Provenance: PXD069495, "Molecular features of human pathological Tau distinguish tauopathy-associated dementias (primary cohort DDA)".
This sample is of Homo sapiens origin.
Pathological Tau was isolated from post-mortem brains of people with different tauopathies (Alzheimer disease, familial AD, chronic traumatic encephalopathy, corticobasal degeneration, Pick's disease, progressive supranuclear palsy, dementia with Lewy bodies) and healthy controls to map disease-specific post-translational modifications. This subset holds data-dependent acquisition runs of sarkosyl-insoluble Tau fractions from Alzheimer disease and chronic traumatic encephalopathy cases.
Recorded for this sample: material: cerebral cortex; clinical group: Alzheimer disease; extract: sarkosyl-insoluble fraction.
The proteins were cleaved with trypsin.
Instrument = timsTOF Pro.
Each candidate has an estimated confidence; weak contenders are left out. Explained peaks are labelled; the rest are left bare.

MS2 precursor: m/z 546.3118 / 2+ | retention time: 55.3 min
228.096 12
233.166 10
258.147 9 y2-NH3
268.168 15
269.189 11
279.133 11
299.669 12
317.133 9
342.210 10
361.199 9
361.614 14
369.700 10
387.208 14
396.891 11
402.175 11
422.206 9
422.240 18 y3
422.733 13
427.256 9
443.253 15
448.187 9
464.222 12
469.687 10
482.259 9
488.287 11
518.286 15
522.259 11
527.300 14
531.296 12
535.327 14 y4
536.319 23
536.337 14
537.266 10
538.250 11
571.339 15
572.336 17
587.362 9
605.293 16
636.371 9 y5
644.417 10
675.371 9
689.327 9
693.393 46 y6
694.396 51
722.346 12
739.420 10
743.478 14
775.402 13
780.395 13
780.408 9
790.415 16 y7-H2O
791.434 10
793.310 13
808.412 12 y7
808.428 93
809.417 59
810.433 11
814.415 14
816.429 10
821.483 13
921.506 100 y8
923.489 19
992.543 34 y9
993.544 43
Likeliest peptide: VALDGTLFQK [99%]
PTMs: none; Chemical formula: C50H82N12O15; Matched intensity: 23%; Backbone bonds with an ion: 7 of 9; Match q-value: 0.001; Protein: Structural maintenance of chromosomes protein 1A (SMC1A, Q14683); Protein positions: 639-648; Taxon: Homo sapiens; Precursor neutral mass: 1090.609 Da; Cleavage: one end was not made by the enzyme; Residues the ladder does not order: F8-K10